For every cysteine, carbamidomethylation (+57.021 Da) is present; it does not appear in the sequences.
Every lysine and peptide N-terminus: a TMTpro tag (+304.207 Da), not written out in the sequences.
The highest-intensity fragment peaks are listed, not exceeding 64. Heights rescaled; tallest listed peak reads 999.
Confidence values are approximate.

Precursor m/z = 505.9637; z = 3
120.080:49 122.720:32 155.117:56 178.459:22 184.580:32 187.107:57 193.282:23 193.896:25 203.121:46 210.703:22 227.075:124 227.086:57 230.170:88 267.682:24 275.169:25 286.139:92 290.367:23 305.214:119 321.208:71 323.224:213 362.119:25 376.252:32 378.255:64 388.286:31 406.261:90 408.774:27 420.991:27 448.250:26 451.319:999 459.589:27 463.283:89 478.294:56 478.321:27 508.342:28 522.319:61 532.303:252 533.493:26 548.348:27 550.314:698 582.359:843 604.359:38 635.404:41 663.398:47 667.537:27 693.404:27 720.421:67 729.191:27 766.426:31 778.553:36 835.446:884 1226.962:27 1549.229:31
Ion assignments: {"y1 +K": 451.319, "y2 +M": 582.359, "b1 +T": 406.261, "b2 +G": 463.283, "b3 +S": 550.314, "b4 +L": 663.398, "b5 +G": 720.421, "b6 +D": 835.446, "b3-H2O": 532.303, "a3": 522.319, "a4": 635.404, "LGD internal": 286.139, "whole tag": 305.214}
Top candidate: TGSLGDVMK (very high)
PTMs: only the fixed ones
Theoretical neutral mass: 1514.8624 Da
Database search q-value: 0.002

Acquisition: Protein cleavage by trypsin. MS/MS acquired on Orbitrap Exploris 480. Charge deconvolution was applied to those fragments whose charge was readable.